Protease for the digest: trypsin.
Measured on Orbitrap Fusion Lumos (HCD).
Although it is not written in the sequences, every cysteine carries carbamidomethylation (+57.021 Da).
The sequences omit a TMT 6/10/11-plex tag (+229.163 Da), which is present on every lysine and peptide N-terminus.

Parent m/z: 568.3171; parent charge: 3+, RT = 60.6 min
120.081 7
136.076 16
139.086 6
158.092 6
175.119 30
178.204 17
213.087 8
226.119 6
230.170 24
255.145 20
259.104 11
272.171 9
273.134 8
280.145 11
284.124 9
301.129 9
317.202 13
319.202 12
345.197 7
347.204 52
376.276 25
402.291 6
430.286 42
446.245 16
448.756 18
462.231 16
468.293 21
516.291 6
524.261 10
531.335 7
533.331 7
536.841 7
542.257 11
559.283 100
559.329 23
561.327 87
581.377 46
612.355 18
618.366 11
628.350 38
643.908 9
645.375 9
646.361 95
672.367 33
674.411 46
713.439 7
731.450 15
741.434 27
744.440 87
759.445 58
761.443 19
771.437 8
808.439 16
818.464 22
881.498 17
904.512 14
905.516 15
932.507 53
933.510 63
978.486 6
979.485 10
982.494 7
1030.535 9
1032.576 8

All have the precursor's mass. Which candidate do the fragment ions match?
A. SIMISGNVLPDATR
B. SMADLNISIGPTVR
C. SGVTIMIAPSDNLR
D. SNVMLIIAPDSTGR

SIMISGNVLPDATR, labeled A. b and y ion matches: 14 for A, 3 for B, 3 for C and 2 for D.

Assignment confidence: 99%
Annotation:
559.283: y5
561.327: b3
933.510: b7+i
932.507: b7
347.204: y3
674.411: b4
430.286: b2
672.367: y6
175.119: y1
230.170: intact tag
818.464: b6
761.443: b5
462.231: y4
905.516: a7+i
904.512: a7
317.202: b1
280.145: y5²⁺
259.104: SGN internal
542.257: y5-NH3
284.124: PDA internal
771.437: y7
533.331: a3
402.291: a2
158.092: y1-NH3
Likely co-fragmented peptide: DTLSIHYLM[Oxidation]LPR [z=3] - y2 272.171, b2 446.245, b3 559.329, y5 645.375, b4 646.361, b5 759.445, y6 808.439